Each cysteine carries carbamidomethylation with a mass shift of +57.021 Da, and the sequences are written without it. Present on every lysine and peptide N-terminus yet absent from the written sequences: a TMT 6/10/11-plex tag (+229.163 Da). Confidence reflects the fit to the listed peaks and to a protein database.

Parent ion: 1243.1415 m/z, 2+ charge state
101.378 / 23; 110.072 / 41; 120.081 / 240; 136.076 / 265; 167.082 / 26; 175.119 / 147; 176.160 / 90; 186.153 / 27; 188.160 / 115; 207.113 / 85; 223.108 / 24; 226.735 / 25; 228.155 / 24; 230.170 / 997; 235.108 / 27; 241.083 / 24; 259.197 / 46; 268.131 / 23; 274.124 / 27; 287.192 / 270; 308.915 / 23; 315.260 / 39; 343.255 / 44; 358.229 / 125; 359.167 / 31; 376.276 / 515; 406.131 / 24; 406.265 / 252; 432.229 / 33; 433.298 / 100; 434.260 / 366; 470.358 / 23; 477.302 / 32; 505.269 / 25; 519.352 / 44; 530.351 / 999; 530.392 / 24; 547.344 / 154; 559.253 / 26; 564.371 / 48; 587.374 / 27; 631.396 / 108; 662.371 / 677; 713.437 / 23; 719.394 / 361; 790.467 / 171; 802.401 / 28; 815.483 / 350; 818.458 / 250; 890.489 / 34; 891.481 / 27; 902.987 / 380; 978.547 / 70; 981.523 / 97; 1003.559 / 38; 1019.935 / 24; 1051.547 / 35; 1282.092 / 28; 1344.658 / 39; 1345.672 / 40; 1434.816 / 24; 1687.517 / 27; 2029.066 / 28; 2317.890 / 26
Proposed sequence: GFLDGVYSFEYYPSTPGK [99%]
Error: +2.6 ppm
Share of listed intensity explained: 78%
Bond coverage: 14 of 17
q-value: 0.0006
Protein: Filamin-B (Flnb, Q80X90)
Precursor neutral mass: 2484.268 Da
Peak annotations:
y1+ 376.276
y2+ 433.298
y3+ 530.351
y4+ 631.396
y6+ 815.483
y7+ 978.547
b1+ 287.192
b2+ 434.260
b3+ 547.344
b4+ 662.371
b5+ 719.394
b6+ 818.458
b7+ 981.523
b10+ 1344.658
a1+ 259.197
a2+ 406.265
a3+ 519.352
a6+ 790.467
int(SF-CO) 207.113
int(SF) 235.108
Imm-F 120.081
Imm-Y 136.076
intact tag 230.170
b10+ 13C 1345.672

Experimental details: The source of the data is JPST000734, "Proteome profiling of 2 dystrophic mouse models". Organism of origin: Mus musculus. Recorded for this sample: strain: C57BL/6 background; material: tibialis anterior muscle; health: mixed: healthy and Duchenne muscular dystrophy models; time: 80 weeks of age; multiplexed genotypes: wild type, mdx, mdx52 (3 mice each); fraction: IEF fraction 38. The protease used was trypsin. The fragmentation method was HCD, and the measurements were made on Q Exactive.